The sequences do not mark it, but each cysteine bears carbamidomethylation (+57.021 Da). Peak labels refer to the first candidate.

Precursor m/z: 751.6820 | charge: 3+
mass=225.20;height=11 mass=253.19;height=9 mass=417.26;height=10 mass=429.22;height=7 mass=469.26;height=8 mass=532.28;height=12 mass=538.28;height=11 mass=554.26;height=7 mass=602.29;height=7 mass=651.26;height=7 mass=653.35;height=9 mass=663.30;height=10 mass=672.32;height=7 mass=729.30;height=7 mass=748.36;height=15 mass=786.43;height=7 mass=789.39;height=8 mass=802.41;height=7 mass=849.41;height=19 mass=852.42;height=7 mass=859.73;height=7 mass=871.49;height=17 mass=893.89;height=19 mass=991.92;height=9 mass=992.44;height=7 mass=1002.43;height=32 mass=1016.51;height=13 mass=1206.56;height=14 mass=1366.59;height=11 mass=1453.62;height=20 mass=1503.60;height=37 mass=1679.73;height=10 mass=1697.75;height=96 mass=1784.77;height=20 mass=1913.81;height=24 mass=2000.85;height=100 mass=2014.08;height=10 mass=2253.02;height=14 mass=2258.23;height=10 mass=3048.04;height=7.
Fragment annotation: 417.26: y3, 532.28: y4, 748.36: y6, 849.41: y7, 1206.56: y10, 1366.59: y11, 1453.62: y12, 1697.75: y14, 1784.77: y15, 1913.81: y16, 2000.85: y17, 253.19: b2, 469.26: b4, 653.35: b6, 602.29: y5-NH3, 1679.73: y14-H2O, 991.92: y17-H2O^2+, 538.28: b5-H2O, 225.20: a2, 2253.02: p
First choice: [Delta:H(2)C(2)]-LLSESPFSCDELTESDNKR
Chance of being right: 0.85
Other possibilities: something else 0.15
Mods: an acetaldehyde adduct on the N-terminus
Precursor mass error: -1.1 ppm
Explained intensity: 65%
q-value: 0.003
Protein: A-kinase anchor protein 4 (Akap4, Q60662)
Residues whose order the peaks leave open: L1-L2, D10-L12, E14-S15, N17-R19

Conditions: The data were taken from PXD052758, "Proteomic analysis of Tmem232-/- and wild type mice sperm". Organism of origin: Mus musculus. Recorded for this sample: material: sperm from caudal epididymis; time: 8 weeks old; multiplexed genotypes: Tmem232 knockout and wild type. The sample was digested using trypsin. Spectrometer: timsTOF Pro. The peak lists were processed by MaxQuant, which moves fragments of known charge to their 1+ m/z.